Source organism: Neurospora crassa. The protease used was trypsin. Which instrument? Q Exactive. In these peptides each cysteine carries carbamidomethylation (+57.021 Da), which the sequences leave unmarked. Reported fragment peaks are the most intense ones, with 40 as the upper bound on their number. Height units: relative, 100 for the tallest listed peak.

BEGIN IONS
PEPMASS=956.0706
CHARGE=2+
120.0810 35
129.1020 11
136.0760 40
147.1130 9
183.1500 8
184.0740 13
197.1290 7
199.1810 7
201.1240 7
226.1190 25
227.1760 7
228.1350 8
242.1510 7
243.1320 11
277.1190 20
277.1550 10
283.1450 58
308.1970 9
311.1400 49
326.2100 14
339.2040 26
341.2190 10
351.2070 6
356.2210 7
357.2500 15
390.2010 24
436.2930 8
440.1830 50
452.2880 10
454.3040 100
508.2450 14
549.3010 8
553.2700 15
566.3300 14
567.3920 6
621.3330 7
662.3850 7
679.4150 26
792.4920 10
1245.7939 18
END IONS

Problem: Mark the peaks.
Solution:
  120.0810 imm F
  129.1020 y1-H2O
  136.0760 imm Y
  147.1130 y1
  199.1810 internal LL-CO
  226.1190 internal PQ
  227.1760 internal LL
  228.1350 internal LN
  242.1510 internal QL
  277.1190 internal FE
  283.1450 a2
  308.1970 internal LPP
  311.1400 b2
  339.2040 internal LPQ
  341.2190 internal LLN
  356.2210 internal ELL
  357.2500 y3
  390.2010 internal FEL
  436.2930 y4-H2O
  440.1830 b3
  452.2880 internal LLPQ
  454.3040 y4
  553.2700 b4
  566.3300 internal PQLLN
  567.3920 y5
  679.4150 internal PQLLNI
  792.4920 y14-NH3++
  1245.7939 y11

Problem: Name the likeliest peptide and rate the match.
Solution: YFELLPQLLNILPPIK (confidence 99%)

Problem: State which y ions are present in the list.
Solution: y1, y3, y4, y5 and y11.

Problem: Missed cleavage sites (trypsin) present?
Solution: Zero missed sites.